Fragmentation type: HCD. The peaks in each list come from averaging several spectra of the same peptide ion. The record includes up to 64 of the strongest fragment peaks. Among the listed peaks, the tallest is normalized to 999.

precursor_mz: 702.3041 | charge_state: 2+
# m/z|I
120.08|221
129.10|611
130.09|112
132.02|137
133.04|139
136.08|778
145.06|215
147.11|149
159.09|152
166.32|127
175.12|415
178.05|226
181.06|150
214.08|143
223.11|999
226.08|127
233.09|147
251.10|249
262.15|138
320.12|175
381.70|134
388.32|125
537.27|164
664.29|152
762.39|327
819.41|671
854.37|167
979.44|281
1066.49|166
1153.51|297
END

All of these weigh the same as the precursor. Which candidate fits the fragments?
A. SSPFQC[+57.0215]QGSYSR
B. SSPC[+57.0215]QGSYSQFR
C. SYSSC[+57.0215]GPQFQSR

SYSSC[+57.0215]GPQFQSR, listed as C. Matched b and y ions stand at 2 for A, 2 for B and 10 for C.

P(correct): 99%
Fragment assignments:
ion	m/z
Imm-F	120.08
Imm-C(cam)	133.04
Imm-Y	136.08
y1	175.12
a2	223.11
b2-H2O	233.09
b2	251.10
y2	262.15
b3-H2O	320.12
y6 2+	381.70
y4	537.27
y6	762.39
y7	819.41
y8	979.44
y9	1066.49
y10	1153.51